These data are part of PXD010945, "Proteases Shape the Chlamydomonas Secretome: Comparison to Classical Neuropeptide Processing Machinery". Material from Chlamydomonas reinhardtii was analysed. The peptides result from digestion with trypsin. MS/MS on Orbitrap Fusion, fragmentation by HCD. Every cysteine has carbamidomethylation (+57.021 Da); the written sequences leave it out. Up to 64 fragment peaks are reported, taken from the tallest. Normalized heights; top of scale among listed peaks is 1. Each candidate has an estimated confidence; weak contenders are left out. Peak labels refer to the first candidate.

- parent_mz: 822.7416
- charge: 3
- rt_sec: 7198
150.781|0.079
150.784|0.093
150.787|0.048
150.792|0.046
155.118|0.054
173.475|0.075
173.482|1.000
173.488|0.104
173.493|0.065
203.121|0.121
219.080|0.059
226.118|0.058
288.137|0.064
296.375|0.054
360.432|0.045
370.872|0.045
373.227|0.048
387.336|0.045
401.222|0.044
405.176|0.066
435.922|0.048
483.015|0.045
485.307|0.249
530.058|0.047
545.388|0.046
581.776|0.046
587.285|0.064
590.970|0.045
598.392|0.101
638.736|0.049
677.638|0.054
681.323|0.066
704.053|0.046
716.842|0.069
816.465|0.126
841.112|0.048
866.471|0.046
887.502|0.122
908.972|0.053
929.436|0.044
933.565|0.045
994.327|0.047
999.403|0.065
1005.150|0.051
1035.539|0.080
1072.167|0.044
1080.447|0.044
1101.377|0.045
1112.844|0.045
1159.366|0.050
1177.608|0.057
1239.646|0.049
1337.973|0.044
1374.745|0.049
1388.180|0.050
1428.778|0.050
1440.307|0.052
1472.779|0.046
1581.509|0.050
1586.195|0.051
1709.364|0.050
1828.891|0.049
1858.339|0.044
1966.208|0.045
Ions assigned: 485.307 is y4 | 598.392 is y5 +L | 816.465 is y7 +AM(ox) | 887.502 is y8 +A | 288.137 is b3 +VMG | 401.222 is b4 +L | 587.285 is b6 +GE | 203.121 is a2 | 373.227 is a4
Shortlist: {"VMGLGELDAFEQAAM(ox)AAM(ox)LPQLK": 0.90}
Molecular formula: C107H176N26O34S3
Calculated monoisotopic mass: 2465.2004 Da
Precursor error: +1.0 ppm
Cleavages seen: 7 of 22
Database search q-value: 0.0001
Protein match: malate dehydrogenase (MDH2, P93106)
Residues: 315-337
Protein's organism: Chlamydomonas reinhardtii
Observed mass: 2465.203 Da